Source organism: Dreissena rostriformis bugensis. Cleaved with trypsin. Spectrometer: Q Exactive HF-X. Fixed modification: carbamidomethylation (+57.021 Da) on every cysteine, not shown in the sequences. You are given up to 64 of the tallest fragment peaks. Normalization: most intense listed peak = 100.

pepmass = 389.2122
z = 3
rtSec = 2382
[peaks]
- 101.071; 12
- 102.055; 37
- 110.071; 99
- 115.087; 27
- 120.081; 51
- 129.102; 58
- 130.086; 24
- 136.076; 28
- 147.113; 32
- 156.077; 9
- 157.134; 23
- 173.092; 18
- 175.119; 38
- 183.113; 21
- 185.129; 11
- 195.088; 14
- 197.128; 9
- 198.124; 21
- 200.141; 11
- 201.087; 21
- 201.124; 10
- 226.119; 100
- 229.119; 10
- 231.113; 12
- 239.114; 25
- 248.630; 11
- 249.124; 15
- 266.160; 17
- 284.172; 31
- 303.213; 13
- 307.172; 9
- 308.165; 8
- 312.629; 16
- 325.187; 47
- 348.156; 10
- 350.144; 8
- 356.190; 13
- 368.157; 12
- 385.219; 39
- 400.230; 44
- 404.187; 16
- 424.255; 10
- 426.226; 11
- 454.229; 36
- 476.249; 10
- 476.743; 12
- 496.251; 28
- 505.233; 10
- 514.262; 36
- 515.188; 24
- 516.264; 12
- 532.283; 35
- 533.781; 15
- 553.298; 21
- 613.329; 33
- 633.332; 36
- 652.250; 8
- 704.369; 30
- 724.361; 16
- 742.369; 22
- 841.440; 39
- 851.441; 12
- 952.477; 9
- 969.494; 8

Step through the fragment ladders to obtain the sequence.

The neutral mass of the precursor (m/z 389.2122, 3+) is 1164.615 Da.

y series from the C-terminal end, starting value H2O + H+ (19.018):
y1 147.113: +128.095 = K
y2 284.172: +137.059 = H
y3 385.219: +101.047 = T
y4 514.262: +129.043 = E
y5 613.329: +99.067 = V
y6 742.369: +129.040 = E
y7 841.440: +99.071 = V
y8 969.494: +128.054 = Q
Last y -> MH+ (whole peptide): 196.13 = a gap consistent with P + V

b series, read from the N-terminus, beginning at a proton (1.007):
b2 197.128: +196.121 = a gap consistent with P + V
b3 325.187: +128.059 = Q
b4 424.255: +99.068 = V
b5 553.298: +129.043 = E

Putting the steps together: [196.121]QVEVETHK. This is not a full sequence.

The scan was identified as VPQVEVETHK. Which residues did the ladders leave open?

- VP: calculated 196.121, observed 196.121
Its calculated mass is 1164.614 Da, and the precursor gives 1164.615.

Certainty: confident
Marked peaks:
  101.071 immonium Q
  102.055 immonium E
  110.071 immonium H
  129.102 y1-18
  130.086 y1-17
  147.113 y1
  197.128 b2
  248.630 y4-18^2
  249.124 y4-17^2
  266.160 y2-18
  284.172 y2
  307.172 y5^2
  325.187 b3
  350.144 int(ETH-18)
  356.190 y9^3
  368.157 int(ETH)
  385.219 y3
  424.255 b4
  454.229 int(PQVE)
  476.249 y8-18^2
  476.743 y8-17^2
  496.251 y4-18
  514.262 y4
  533.781 y9^2
  553.298 b5
  613.329 y5
  724.361 y6-18
  742.369 y6
  841.440 y7
  952.477 y8-17
  969.494 y8